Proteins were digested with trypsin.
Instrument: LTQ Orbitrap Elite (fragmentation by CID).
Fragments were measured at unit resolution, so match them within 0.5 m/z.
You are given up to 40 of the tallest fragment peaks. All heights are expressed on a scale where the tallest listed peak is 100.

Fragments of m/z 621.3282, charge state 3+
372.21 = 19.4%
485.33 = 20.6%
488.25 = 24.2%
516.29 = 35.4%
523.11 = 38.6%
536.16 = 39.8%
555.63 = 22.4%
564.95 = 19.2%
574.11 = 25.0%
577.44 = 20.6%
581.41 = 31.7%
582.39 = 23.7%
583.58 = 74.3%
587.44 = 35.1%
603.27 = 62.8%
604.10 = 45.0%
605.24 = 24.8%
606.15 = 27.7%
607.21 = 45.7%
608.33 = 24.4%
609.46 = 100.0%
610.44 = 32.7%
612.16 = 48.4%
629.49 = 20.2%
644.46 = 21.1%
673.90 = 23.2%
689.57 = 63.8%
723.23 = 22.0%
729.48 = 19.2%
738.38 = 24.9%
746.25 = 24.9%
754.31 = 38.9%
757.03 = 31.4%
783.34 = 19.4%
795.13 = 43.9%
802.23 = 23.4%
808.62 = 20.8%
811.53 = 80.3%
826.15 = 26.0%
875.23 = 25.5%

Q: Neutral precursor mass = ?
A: Applying (m/z − 1.00728) × 3 yields 1860.963 Da.

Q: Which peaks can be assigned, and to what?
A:
516.29: y4
587.44: y5
581.41: y10^2+
689.57: y12^2+
746.25: y13^2+
372.21: b3
485.33: b4
564.95: b10^2+
673.90: b12^2+
738.38: b13^2+
795.13: b14^2+
629.49: b11-H2O^2+
729.48: b13-H2O^2+

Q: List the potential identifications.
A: [Gln->pyro-Glu]-QM[Oxidation]LLDTKPTTFAELVR - 99%

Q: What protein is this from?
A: DNA polymerase III PolC-type (polC, A0A9P3WRU0), residues 1152 to 1167; the same sequence is also encoded elsewhere (other genes: 2).

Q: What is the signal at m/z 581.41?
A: Identity of m/z 581.41: y10^2+ - the last 10 residues (KPTTFAELVR), charge 2+.